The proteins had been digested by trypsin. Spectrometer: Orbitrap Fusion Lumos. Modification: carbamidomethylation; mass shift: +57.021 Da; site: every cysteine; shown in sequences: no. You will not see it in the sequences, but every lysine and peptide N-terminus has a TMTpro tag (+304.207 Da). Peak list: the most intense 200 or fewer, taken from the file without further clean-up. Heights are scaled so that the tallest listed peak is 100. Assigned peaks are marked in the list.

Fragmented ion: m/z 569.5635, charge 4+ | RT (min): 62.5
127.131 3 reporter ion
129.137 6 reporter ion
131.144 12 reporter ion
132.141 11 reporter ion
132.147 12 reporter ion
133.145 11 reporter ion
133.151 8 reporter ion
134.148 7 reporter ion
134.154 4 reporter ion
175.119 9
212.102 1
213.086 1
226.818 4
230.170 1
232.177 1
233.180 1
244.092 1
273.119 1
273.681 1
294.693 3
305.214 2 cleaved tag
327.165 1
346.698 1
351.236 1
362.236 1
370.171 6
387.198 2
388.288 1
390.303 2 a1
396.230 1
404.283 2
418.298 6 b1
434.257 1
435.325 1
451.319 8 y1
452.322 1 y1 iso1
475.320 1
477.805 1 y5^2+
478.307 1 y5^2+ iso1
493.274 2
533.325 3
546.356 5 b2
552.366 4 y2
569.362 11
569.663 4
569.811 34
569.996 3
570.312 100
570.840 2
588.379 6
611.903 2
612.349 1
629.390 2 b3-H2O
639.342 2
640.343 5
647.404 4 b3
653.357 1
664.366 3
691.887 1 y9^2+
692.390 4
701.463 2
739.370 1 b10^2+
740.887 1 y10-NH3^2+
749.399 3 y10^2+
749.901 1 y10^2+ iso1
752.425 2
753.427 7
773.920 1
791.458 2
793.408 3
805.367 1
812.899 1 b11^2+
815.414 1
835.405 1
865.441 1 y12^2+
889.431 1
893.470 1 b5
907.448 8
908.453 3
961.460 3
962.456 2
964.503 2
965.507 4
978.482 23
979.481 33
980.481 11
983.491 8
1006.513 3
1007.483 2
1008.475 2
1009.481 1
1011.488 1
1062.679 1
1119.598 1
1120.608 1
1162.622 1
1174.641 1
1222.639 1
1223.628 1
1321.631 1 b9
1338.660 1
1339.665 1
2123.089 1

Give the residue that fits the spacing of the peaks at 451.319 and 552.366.
The gap equals 101.047 and corresponds to threonine (T), which has a residue mass of 101.048.

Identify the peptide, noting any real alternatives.
IQTMDNQADRFVTK
Probability: 0.99
Other candidates: nothing close
Probable co-eluting peptide: GMFLPDR [z=2] - y1 175.119, y3 387.198, b2 493.274, b3 640.343, b4 753.427, b6 965.507